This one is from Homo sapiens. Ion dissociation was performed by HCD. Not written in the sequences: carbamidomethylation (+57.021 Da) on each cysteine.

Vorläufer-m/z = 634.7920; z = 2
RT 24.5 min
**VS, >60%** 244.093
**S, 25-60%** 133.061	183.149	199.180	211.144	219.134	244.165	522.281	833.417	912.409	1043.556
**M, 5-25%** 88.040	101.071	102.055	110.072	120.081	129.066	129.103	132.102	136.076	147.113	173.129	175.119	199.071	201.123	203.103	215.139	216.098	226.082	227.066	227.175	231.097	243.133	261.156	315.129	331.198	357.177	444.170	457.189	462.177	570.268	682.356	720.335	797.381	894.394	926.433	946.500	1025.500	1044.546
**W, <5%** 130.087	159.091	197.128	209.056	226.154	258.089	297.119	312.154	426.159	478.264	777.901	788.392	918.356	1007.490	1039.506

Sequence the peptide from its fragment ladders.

The precursor sits at m/z 634.7920 with charge 2+, so the neutral mass is 1267.569 Da.

y ions: C-terminus first, starting mass water plus a proton (19.018):
y1 147.113: +128.095 = K
y2 244.165: +97.052 = P
y3 331.198: +87.033 = S
y4 478.264: +147.066 = F
y6 682.356: +204.092 = a gap that could be F + G
y7 797.381: +115.025 = possibly D
y8 912.409: +115.028 = D
y9 1025.500: +113.091 = L/I
Difference between MH+ and the last y ion: 243.08 = a gap that could be D + Q, or E + N

b ladder from the N-terminus, baseline proton = 1.007:
b2 244.093: +243.086 = a gap that could be D + Q, or E + N, or G + W
b3 357.177: +113.084 = L/I

Sequence with mass gaps: [gap 243.086]LD[gap 115.025][gap 204.092]FSPK. I and L are not distinguished.

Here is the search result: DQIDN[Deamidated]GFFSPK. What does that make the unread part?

243.086: DQ, 243.086 by calculation
115.025: N[Deamidated], 115.027 by calculation
204.092: GF, 204.090 by calculation
Its calculated mass is 1267.572 Da, and the precursor gives 1267.569.

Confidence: almost certain
Peak labels:
a1	88.040
imm Q	101.071
imm F	120.081
y1-18	129.103
y1-17	130.087
y1	147.113
a2	216.098
b2-18	226.082
y2-18	226.154
b2-17	227.066
b2	244.093
y2	244.165
y3	331.198
b3	357.177
y4	478.264
y6	682.356
y7	797.381
y8-18	894.394
y8	912.409
y9-18	1007.490
y9	1025.500